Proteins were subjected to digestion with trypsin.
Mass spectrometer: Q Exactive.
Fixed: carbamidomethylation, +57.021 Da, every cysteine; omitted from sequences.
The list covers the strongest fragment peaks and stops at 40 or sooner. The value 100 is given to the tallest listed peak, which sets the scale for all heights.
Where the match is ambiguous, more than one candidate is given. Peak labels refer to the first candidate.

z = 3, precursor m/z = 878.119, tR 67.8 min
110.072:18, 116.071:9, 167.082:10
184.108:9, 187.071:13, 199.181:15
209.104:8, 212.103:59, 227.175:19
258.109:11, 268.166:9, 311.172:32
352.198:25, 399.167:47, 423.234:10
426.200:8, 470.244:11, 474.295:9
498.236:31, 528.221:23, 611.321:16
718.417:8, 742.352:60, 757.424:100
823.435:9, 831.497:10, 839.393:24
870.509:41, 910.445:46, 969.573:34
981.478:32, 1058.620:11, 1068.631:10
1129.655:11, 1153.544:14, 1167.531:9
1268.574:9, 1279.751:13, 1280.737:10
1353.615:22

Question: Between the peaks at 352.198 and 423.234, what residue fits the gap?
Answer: The gap amounts to 71.036; the matching residue is alanine (A) at residue mass 71.037.

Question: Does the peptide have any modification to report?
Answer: No modifications to list.

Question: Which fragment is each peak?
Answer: 110.072 is imm H, 184.108 is internal-PN-CO, 187.071 is internal-AD, 209.104 is internal-HA, 212.103 is internal-PN, 258.109 is internal-AAD, 311.172 is internal-PNV, 352.198 is b3, 399.167 is internal-PWD, 423.234 is b4, 426.200 is internal-DPNV, 474.295 is y4, 498.236 is internal-PWDV, 611.321 is internal-PWDVL, 742.352 is b7, 757.424 is y6, 839.393 is b8, 870.509 is y7, 910.445 is b9, 969.573 is y8, 981.478 is b10, 1068.631 is y9, 1167.531 is b12, 1279.751 is y11, 1353.615 is b14

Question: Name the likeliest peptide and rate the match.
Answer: TIHAGFDPAAADADPNVVLPWDVLK (confidence 99%)

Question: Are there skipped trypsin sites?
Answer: Count: 0.

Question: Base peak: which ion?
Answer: m/z 757.424 is y6: the last 6 residues (PWDVLK), charge 1+.

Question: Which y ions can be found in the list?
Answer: y4, y6, y7, y8, y9 and y11.

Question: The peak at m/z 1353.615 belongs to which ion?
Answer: m/z 1353.615, ion b14, the first 14 residues (TIHAGFDPAAADAD), charge 1+.